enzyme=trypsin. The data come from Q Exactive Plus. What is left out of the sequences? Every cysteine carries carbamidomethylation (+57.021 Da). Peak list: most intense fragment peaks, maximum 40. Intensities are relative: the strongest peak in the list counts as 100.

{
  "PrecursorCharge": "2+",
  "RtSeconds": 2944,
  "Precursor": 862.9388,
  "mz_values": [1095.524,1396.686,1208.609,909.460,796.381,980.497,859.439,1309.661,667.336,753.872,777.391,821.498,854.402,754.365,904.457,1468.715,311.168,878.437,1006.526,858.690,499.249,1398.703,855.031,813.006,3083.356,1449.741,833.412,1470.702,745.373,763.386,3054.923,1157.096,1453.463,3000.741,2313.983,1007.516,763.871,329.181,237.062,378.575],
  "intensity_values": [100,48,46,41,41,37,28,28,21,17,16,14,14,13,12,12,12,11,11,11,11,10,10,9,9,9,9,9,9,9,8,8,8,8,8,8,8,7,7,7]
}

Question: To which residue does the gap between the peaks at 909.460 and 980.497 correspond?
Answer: The peaks are 71.037 apart, matching alanine (A) with residue mass 71.037.

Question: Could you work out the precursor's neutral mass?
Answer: From (m/z − 1.00728) × 2 we get 1723.863 Da.

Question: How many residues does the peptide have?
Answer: Residues: 15.

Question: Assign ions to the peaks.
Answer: y9 = 1095.524 | y12 = 1396.686 | y10 = 1208.609 | y7 = 909.460 | y6 = 796.381 | y8 = 980.497 | y11 = 1309.661 | y5 = 667.336 | y13-H2O(2+) = 753.872 | y13-NH3(2+) = 754.365 | b3-H2O = 311.168 | b5-H2O = 499.249 | b7 = 745.373 | b3 = 329.181

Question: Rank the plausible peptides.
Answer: ISQSTLDALESELYR - very high, 99%